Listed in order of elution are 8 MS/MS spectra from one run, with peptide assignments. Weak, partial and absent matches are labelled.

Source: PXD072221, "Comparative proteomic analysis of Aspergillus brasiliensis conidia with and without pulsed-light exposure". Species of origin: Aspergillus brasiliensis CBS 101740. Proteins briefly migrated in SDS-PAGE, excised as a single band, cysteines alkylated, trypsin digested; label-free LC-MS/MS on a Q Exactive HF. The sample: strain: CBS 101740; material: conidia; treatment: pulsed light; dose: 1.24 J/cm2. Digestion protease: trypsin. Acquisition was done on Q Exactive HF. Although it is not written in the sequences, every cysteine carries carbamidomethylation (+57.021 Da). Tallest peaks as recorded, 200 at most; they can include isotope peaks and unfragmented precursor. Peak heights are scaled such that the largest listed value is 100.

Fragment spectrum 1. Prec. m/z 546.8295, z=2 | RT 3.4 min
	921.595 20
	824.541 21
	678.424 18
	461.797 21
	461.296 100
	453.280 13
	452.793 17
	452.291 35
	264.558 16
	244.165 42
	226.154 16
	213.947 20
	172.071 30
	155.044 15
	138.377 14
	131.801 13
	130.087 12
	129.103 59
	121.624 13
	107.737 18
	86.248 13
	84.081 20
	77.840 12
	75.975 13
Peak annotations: 244.17 = y2 +PK; 824.54 = y7; 921.60 = y8 +P; 461.30 = y8++; 172.07 = b2 +GN; 129.10 = y1-H2O; 130.09 = y1-NH3; 226.15 = y2-H2O; 155.04 = b2-NH3; 453.28 = internal PNKL; 678.42 = internal PPNKLK; 84.08 = Imm-K-NH3; 461.80 = y8++ iso1
Ranking:
  GNPPNKLKPK (probable, 90%)
Chemical formula: C49H85N15O13; From protein: LTD domain-containing protein (ASPBRDRAFT_61553, A0A1L9V2F2); Taxon: Aspergillus brasiliensis

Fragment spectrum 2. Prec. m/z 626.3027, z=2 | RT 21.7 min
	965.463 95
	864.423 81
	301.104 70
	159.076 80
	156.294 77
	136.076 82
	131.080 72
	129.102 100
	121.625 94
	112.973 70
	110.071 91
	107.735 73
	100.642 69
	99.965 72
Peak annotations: 864.42 = y7; 965.46 = y8 +T; 159.08 = b2 +GT; 131.08 = a2
Ranking:
  GTQTEEFVGQR (probable, 90%)
Chemical formula: C52H82N16O20; From protein: PSP proline-rich domain-containing protein (ASPBRDRAFT_156958, A0A1L9UC33); Taxon: Aspergillus brasiliensis

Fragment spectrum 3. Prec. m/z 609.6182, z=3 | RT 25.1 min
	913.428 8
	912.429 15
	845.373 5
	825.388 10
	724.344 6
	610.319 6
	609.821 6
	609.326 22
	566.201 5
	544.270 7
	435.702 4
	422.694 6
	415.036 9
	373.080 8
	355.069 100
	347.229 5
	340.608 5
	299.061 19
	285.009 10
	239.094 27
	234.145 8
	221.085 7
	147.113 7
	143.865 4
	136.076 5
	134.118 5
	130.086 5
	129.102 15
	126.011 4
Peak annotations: 147.11 = y1 +K; 234.15 = y2 +S; 347.23 = y3 +I; 724.34 = y6 +DFD; 825.39 = y7 +T; 912.43 = y8 +S; 544.27 = b6; 422.69 = b9++ +EGN; 130.09 = y1-NH3; 129.10 = a2; 913.43 = y8 iso1
Ranking:
  VGKGSDEGNASTDFDISK (probable, 90%)
Chemical formula: C75H119N21O32; From protein: Large ribosomal subunit protein uL3 (ASPBRDRAFT_192519, A0A1L9UXM0); Taxon: Aspergillus brasiliensis

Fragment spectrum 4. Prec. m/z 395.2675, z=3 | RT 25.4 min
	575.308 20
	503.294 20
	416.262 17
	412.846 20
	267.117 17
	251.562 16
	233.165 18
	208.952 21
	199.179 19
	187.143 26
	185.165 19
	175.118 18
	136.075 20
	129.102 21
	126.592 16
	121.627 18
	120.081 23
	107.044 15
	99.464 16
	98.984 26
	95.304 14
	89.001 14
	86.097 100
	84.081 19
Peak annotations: 175.12 = y1 +R; 416.26 = y4 +AIG; 503.29 = y5 +S; 129.10 = b2++ +KK; 84.08 = Imm-K-NH3; 86.10 = Imm-L/I
Ranking:
  KKVVLLSAIGR (probable, 90%)
Chemical formula: C54H102N16O13; From protein: Pentafunctional AROM polypeptide (ASPBRDRAFT_506980, A0A1L9UP61); Taxon: Aspergillus brasiliensis

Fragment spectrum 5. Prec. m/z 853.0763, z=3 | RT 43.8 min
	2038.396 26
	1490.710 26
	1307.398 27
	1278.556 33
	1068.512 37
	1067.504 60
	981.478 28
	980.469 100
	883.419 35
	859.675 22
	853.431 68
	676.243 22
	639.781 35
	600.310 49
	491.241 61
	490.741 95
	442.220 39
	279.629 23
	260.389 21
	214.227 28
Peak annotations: 600.31 = y6; 883.42 = y9 +PAD; 442.22 = y9++; 980.47 = y10 +P; 490.74 = y10++; 1067.50 = y11 +S; 1278.56 = b13; 639.78 = b13++; 1490.71 = b15 +LV; 491.24 = y10++ iso1; 981.48 = y10 iso1; 1068.51 = y11 iso1
Ranking:
  VAEGEDSHAGPVELVSPPADAPAGER (possible, 60%)

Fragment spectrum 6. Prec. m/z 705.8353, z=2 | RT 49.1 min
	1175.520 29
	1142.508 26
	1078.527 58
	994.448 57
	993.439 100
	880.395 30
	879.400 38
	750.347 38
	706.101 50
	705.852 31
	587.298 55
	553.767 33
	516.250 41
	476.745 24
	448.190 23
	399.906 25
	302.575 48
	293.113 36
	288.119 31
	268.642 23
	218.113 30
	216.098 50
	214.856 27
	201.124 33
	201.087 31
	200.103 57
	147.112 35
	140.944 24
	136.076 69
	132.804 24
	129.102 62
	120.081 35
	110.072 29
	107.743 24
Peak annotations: 218.11 = y2 +QA; 516.25 = b4; 587.30 = b5 +A; 750.35 = b6 +Y; 879.40 = b7 +E; 993.44 = b8 +N; 553.77 = b9++ +L; 200.10 = y2-H2O; 201.09 = y2-NH3; 288.12 = y3-NH3; 201.12 = internal LS; 216.10 = internal SQ; 293.11 = internal YE; 120.08 = Imm-F; 136.08 = Imm-Y; 994.45 = b8 iso1
Ranking:
  RFPDAYENLSQA (confident, 99%)
Chemical formula: C62H91N17O21; From protein: Uncharacterized protein (ASPBRDRAFT_186543, A0A1L9U6M8); Taxon: Aspergillus brasiliensis

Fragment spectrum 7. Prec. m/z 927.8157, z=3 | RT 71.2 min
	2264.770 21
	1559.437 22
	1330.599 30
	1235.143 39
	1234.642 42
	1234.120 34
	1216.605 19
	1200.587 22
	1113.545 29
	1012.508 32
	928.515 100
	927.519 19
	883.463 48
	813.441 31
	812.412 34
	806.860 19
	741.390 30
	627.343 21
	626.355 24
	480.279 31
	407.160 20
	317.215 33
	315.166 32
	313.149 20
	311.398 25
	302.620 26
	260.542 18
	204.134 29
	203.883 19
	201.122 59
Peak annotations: 204.13 = y2 +GK; 317.22 = y3 +L; 480.28 = y4 +Y; 627.34 = y5 +F; 741.39 = y6 +N; 812.41 = y7 +A; 883.46 = y8 +A; 1012.51 = y9 +E; 1113.55 = y10 +T; 1200.59 = y11 +S; 1234.12 = y23++; 201.12 = b2 +TV; 315.17 = b3 +N; 313.15 = internal PNT
Ranking:
  TVNPNTSLIKIDGVESTEAANFYLGK (probable, 90%)
Chemical formula: C123H197N31O42; From protein: Ribosomal protein L35Ae (ASPBRDRAFT_26215, A0A1L9UVP2); Taxon: Aspergillus brasiliensis

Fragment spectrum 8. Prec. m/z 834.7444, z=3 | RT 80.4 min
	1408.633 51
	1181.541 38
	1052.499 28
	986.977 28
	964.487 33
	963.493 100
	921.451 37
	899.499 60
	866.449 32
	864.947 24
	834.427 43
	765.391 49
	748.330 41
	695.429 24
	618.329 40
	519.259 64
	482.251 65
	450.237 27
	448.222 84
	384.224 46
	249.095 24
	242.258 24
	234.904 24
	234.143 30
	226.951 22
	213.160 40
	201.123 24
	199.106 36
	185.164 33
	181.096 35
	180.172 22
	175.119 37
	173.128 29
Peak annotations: 448.22 = y4; 519.26 = y5 +A; 618.33 = y6 +V; 765.39 = y7 +F; 866.45 = y8 +T; 963.49 = y9 +P; 482.25 = y9++; 213.16 = b2 +VL; 921.45 = b8; 1052.50 = b9 +M; 1181.54 = b10 +E; 384.22 = y4-CH4SO; 899.50 = y9-CH4SO; 1408.63 = b13-H2O; 185.16 = a2; 181.10 = internal PT-H2O; 199.11 = internal PT
Ranking:
  VLDEVHDLMETSGLPTFVAPM[+15.9949]GK (probable, 90%)
Chemical formula: C110H176N26O36S2; From protein: Pyruvate decarboxylase (ASPBRDRAFT_116396, A0A1L9UWP5); Taxon: Aspergillus brasiliensis